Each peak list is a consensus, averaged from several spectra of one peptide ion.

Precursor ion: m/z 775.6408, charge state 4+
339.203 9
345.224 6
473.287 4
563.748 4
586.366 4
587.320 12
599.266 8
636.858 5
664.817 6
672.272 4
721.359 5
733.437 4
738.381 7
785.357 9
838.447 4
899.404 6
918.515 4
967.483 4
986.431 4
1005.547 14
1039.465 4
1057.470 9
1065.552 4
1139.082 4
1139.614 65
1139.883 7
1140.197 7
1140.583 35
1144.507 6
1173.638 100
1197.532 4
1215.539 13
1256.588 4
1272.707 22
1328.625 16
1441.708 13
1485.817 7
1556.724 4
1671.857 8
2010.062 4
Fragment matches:
| m/z | ion |
|---|---|
| 345.224 | y3 +GLR |
| 473.287 | y4 +Q |
| 586.366 | y5 +L |
| 733.437 | y6 +F |
| 918.515 | y8 +NA |
| 1005.547 | y9 +S |
| 1173.638 | y11 +PA |
| 587.320 | y11^2 |
| 1272.707 | y12 +V |
| 636.858 | y12^2 |
| 1485.817 | y15 +GGV |
| 2010.062 | y20 |
| 339.203 | internal-PIQ |
Candidate: DDSTC(+57.02)AVIVEPIQGEGGVVPASNAFLQGLR - 90%
Calculated mass: 3098.5343 Da; Share of listed intensity explained: 43%; Organism: Escherichia coli; Residues the ladder does not order: D1-E10, P11-E15, G16-V18, P20-A21, N23-A24, G28-R30

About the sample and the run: The analysed material came from Escherichia coli. Ion dissociation was performed by HCD.